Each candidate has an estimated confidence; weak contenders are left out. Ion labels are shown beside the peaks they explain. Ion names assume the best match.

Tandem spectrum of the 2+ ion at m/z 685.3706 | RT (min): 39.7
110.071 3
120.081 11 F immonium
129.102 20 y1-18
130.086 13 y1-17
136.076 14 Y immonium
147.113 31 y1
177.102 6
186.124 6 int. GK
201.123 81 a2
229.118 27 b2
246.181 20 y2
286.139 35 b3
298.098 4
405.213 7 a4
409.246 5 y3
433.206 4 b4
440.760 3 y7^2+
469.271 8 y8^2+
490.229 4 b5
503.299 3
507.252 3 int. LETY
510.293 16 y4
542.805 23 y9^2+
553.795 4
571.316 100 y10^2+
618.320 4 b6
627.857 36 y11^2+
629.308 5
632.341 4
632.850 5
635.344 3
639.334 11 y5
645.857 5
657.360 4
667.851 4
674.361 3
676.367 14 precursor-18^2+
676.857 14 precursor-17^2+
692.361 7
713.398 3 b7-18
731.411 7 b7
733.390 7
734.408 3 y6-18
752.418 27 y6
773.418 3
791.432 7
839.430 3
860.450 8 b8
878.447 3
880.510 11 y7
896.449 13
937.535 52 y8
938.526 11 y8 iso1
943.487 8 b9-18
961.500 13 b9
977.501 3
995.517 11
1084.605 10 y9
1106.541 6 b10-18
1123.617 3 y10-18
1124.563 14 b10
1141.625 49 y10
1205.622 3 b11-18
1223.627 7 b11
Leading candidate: DIGFGKLETYVK
Match confidence: high, 99%
PTMs: none; Formula: C64H100N14O19; Calculated mass: 1368.7289 Da; Mass error: -1.7 ppm; Matched intensity: 87%; Bond coverage: 11 of 11; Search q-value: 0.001

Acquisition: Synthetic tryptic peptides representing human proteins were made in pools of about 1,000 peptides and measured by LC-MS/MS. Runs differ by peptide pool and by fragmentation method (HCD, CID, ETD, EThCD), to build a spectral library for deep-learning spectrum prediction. Recorded for this sample: run type: standard; material: synthetic tryptic peptide pool. The instrument was Orbitrap Fusion ETD, and the fragmentation method was HCD. These are synthetic peptides, not a digest.